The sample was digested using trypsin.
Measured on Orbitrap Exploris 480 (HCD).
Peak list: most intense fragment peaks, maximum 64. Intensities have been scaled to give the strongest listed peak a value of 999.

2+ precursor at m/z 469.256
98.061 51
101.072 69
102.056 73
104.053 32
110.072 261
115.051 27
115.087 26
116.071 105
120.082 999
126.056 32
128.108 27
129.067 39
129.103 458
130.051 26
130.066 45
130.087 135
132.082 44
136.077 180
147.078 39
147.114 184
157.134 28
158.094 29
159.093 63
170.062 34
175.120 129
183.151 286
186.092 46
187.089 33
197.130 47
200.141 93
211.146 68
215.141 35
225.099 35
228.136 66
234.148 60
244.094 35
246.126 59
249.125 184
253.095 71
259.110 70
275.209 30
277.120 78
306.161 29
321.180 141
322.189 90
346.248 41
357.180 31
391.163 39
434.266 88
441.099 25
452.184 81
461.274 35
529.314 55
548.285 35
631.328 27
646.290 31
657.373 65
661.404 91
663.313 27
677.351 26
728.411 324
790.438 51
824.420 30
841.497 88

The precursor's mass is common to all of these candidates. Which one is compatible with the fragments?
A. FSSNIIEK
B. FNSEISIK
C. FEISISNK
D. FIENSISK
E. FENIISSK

E fits best. b and y ions that find a matching peak: 2 for A, 2 for B, 5 for C, 5 for D and 7 for E.

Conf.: confident
Fragment annotation:
120.082	imm. F
129.103	y1-H2O
249.125	a2
147.114	y1
321.180	y3
130.087	y1-NH3
434.266	y4
277.120	b2
102.056	imm. E
259.110	b2-H2O
234.148	y2
790.438	y7
391.163	b3
357.180	int(ENI)